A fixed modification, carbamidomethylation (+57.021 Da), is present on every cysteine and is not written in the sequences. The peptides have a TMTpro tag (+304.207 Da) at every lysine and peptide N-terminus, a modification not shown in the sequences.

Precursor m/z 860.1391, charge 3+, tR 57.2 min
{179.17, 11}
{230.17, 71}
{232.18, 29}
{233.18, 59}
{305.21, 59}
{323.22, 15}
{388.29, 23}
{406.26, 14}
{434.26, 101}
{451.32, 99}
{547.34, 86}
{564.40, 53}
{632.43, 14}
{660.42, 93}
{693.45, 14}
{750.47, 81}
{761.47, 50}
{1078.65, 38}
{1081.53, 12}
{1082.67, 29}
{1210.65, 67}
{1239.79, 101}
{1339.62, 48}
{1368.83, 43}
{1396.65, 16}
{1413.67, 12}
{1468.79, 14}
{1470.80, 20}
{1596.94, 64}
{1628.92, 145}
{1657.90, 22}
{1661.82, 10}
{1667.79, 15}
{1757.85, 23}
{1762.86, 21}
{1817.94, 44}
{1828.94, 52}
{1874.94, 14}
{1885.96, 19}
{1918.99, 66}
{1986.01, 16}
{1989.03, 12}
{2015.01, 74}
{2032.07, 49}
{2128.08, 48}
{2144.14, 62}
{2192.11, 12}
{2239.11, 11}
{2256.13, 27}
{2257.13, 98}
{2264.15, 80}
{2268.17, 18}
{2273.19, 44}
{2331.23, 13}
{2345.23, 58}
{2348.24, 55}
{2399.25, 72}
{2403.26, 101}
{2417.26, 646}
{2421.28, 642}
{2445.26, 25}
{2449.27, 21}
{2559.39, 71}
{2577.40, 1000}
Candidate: ELLTCCEEGKGELK (confidence 0.50); ELLTCCEEGKGEIK (confidence 0.50)
I/L variants: identical fragment masses.
Measured neutral mass: 2577.395 Da
Ions assigned (best match):
  451.32 y1
  564.40 y2
  693.45 y3
  750.47 y4
  1239.79 y6
  1368.83 y7
  1657.90 y9
  1817.94 y10
  1918.99 y11
  2032.07 y12
  434.26 b1
  547.34 b2
  660.42 b3
  761.47 b4
  1081.53 b6
  1339.62 b8
  1396.65 b9
  1828.94 b10
  1885.96 b11
  2015.01 b12
  2128.08 b13
  406.26 a1
  632.43 a3
  305.21 whole tag

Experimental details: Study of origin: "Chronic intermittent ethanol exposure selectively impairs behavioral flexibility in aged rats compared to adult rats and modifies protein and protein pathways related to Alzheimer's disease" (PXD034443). Source organism: Rattus norvegicus. Conditions of this sample: material: hippocampus; time: aged (70 weeks old at start); tmt mix: ethanol gavage and water gavage rats; fraction: 24. Proteolysis was carried out with trypsin. What were the spectra measured on? Q Exactive HF.